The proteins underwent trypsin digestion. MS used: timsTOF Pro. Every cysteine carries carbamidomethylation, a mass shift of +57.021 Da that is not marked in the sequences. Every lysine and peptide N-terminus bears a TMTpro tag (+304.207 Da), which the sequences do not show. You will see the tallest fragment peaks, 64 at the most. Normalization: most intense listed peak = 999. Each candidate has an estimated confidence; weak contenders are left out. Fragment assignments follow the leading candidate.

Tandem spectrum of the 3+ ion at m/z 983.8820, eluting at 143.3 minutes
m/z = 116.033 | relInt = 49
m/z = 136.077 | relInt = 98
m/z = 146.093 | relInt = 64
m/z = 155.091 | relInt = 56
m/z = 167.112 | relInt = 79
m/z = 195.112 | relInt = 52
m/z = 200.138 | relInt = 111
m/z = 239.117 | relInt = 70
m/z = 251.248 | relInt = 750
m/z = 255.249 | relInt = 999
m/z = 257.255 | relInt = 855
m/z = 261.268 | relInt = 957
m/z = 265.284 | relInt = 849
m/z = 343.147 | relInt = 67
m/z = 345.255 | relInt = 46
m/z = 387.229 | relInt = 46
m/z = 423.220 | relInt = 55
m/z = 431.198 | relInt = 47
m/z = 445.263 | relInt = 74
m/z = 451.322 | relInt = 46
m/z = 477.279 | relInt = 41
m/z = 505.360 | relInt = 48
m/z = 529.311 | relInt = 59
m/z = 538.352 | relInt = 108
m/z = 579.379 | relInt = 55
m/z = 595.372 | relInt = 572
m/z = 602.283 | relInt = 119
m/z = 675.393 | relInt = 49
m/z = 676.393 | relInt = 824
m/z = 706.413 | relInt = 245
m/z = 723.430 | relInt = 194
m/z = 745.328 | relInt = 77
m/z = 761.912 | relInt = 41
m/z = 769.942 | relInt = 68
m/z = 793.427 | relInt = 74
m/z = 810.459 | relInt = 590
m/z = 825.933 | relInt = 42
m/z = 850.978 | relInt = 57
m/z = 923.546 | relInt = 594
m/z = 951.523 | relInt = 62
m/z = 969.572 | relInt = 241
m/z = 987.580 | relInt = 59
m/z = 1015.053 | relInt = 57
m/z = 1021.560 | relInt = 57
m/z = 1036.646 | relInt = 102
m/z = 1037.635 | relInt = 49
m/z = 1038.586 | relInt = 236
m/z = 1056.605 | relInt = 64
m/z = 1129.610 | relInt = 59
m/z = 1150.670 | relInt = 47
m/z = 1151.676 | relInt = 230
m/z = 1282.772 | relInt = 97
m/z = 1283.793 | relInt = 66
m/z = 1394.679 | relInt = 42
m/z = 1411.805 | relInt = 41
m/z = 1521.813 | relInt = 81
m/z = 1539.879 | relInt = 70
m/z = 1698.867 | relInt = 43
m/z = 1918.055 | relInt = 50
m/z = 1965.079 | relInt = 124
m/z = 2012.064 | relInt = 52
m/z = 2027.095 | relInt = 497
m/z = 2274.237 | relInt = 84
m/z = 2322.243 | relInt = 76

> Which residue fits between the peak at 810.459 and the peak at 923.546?
A residue mass of 113.084, that of leucine or isoleucine (L/I), matches the observed gap of 113.087.

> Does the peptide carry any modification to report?
No, none.

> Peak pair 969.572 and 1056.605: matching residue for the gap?
The distance between the peaks is 87.033, which fits the residue mass of serine (S), 87.032.

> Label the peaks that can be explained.
451.322 is y1; 538.352 is y2; 595.372 is y3; 723.430 is y4; 810.459 is y5; 923.546 is y6; 1036.646 is y7; 1150.670 is y8; 2274.237 is y18; 676.393 is b4; 969.572 is b7; 1056.605 is b8; 1282.772 is b10; 2027.095 is b16; 706.413 is y4-NH3; 793.427 is y5-NH3; 1521.813 is y11-H2O; 825.933 is y12-NH3²⁺; 1038.586 is b8-H2O; 1151.676 is b9-H2O; 195.112 is internal-PP

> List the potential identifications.
- SIGNPPVSLLQQCTNILSQGSK (almost certain, 99%)

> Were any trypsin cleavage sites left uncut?
There are none.

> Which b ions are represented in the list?
b4, b7, b8, b10 and b16.